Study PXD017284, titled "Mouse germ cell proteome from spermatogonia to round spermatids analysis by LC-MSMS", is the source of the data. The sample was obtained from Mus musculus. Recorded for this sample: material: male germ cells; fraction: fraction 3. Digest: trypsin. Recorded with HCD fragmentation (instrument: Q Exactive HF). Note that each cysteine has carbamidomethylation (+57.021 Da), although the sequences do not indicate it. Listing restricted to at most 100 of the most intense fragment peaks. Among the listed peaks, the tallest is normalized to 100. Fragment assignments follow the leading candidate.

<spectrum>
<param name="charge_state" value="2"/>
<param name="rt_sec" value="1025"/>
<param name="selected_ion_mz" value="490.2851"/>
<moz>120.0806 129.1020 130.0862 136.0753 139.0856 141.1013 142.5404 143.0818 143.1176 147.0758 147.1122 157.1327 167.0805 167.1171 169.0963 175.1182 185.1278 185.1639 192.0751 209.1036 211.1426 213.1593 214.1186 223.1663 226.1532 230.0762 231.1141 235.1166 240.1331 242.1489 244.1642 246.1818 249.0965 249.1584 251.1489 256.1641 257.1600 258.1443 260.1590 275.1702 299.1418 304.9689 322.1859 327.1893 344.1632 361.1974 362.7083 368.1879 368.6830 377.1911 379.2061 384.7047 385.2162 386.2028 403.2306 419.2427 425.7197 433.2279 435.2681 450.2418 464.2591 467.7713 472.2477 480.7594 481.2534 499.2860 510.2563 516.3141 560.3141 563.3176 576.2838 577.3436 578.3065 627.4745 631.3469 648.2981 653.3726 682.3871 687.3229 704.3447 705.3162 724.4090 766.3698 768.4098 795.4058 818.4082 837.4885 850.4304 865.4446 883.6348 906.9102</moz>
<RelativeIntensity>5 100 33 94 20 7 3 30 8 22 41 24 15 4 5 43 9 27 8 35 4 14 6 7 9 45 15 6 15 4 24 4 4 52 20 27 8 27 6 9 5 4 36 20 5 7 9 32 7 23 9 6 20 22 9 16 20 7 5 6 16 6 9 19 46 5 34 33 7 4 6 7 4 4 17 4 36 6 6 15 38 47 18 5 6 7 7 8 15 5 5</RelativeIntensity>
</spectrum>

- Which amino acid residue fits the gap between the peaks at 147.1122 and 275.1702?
  The distance between the peaks is 128.0580, which fits the residue mass of glutamine (Q), 128.0586.

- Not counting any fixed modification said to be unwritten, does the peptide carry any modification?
  No modifications to list.

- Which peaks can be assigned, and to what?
  147.1122 [y1], 275.1702 [y2], 403.2306 [y3], 516.3141 [y4], 653.3726 [y5], 327.1893 [y5 2+], 724.4090 [y6], 362.7083 [y6 2+], 837.4885 [y7], 419.2427 [y7 2+], 143.0818 [b2], 256.1641 [b3], 464.2591 [b5], 577.3436 [b6], 129.1020 [y1-H2O], 130.0862 [y1-NH3], 257.1600 [y2-H2O], 258.1443 [y2-NH3], 385.2162 [y3-H2O], 386.2028 [y3-NH3], 499.2860 [y4-NH3], 322.1859 [int(IAH)], 379.2061 [int(HLQ)], 435.2681 [int(IAHL)], 450.2418 [int(AHLQ)]

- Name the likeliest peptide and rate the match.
  AAIAHLQQK
P(correct): 99%

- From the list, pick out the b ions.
  b2, b3, b5 and b6.

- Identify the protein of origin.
  Transmembrane and coiled-coil domains protein 1 (Tmcc1, Q69ZZ6), residues 228 to 236.